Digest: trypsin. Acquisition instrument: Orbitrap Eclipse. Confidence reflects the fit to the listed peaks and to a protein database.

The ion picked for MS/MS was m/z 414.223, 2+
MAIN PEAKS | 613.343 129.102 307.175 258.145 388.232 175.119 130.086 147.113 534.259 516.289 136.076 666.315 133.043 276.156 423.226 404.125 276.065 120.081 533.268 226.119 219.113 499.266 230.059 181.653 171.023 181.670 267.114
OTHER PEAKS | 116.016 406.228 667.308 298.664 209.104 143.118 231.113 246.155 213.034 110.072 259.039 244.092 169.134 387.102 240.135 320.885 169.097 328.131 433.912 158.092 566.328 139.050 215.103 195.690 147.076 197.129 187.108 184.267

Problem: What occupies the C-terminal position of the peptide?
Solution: Arginine (R)

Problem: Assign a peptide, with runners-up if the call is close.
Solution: VDPQAAAR (prob. 0.99)

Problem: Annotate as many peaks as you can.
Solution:
613.34 y_6
307.18 y_6++
388.23 y_4
175.12 y_1
516.29 y_5
499.27 y_5-NH3
298.66 y_6-NH3++
246.16 y_2
158.09 y_1-NH3
215.10 b_2
187.11 a_2

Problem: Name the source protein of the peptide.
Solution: D-alanyl-D-alanine carboxypeptidase DacB1 (dacB1, O53380), residues 361 to 368.

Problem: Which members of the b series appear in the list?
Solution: b2.

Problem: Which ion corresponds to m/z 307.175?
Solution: At m/z 307.175 the ion is y_6++, which denotes the last 6 residues (PQAAAR), charge 2+.

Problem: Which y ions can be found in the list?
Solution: y1, y2, y4, y5 and y6.